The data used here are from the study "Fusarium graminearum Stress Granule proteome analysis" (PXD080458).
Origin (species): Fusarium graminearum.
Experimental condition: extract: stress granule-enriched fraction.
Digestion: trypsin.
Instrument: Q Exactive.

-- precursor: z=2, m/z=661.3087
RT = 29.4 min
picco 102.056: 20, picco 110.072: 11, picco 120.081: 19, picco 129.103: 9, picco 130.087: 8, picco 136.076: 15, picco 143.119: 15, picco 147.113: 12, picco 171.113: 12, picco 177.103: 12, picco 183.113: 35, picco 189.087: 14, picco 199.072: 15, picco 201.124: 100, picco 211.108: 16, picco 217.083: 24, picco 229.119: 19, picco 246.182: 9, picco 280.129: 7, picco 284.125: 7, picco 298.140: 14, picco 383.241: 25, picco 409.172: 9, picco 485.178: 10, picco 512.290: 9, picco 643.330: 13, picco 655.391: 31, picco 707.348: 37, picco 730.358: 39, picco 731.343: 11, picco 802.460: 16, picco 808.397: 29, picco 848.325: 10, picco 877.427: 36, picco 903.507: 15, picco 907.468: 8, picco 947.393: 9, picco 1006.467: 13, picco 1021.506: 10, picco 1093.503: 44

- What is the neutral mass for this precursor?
  1320.603 Da, where the mass equals 2 times (m/z − 1.00728).

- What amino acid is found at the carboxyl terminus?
  Lysine, K.

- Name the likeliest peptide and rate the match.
  EVSEFSMEHVK, almost certain

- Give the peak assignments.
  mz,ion
102.056,a1+
110.072,immonium H
120.081,immonium F
129.103,y1-H2O+
130.087,y1-NH3+
147.113,y1+
189.087,internal SE-CO
199.072,internal SE-H2O
201.124,a2+
211.108,b2-H2O+
217.083,internal SE
229.119,b2+
246.182,y2+
298.140,b3-H2O+
383.241,y3+
512.290,y4+
643.330,y5+
730.358,y6+
877.427,y7+
1006.467,y8+
1093.503,y9+
Probable second peptide in the scan: GLENVTPYSGQR (2+), giving b2+ 171.113, y6+ 707.348, y7+ 808.397, y8+ 907.468, y9+ 1021.506